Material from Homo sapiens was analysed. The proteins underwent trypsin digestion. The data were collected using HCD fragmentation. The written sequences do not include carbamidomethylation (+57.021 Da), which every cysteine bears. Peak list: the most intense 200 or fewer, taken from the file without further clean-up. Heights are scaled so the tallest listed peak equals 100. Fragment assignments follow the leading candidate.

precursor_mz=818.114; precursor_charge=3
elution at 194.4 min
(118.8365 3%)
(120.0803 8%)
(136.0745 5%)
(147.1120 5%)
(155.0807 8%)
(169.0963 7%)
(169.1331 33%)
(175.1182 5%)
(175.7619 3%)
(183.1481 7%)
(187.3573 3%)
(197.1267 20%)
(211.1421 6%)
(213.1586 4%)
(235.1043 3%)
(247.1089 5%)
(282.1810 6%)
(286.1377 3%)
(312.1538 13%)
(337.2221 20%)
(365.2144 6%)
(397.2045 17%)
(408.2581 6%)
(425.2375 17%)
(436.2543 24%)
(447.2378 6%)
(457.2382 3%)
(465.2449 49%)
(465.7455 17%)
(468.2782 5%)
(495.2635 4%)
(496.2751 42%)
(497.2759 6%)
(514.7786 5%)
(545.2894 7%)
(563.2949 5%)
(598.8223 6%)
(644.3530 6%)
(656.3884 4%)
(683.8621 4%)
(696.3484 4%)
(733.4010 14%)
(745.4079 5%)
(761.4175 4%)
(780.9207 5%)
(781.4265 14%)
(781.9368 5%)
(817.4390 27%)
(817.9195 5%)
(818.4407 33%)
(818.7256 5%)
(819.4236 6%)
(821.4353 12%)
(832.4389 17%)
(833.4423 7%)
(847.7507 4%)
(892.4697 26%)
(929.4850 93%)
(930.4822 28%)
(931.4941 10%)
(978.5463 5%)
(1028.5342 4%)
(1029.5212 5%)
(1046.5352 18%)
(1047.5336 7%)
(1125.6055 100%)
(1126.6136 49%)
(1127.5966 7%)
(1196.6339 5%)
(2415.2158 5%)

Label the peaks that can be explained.
175.1182	y1
545.2894	y4
644.3530	y5
745.4079	y6
832.4389	y7
929.4850	y8
465.2449	y8^2
514.7786	y9^2
1125.6055	y10
1196.6339	y11
598.8223	y11^2
780.9207	y15^2
197.1267	b2
312.1538	b3
425.2375	b4
496.2751	b5
821.4353	b8
892.4697	b9
1046.5352	b11
1028.5342	b11-H2O
169.1331	a2
468.2782	a5
155.0807	internal-PG
169.0963	internal-AP
183.1481	internal-PL-CO
211.1421	internal-PL
282.1810	internal-LAP
286.1377	internal-PST
365.2144	internal-PGPL
397.2045	internal-DLAP
436.2543	internal-PGPLA
465.7455	y8^2+i
497.2759	b5+i
833.4423	y7+i
930.4822	y8+i
1047.5336	b11+i
1126.6136	y10+i

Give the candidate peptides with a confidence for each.
PVDLAPVEAPGPLAPVPSTVCPLR
Confidence: 0.99

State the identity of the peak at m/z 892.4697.
m/z: 892.4697 | Ion: b9 | Description: the first 9 residues (PVDLAPVEA), charge 1+

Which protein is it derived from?
E3 ubiquitin-protein ligase TRIM65 (TRIM65, Q6PJ69), residues 300 to 323.

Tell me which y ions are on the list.
y1, y4, y5, y6, y7, y8, y9, y10, y11 and y15.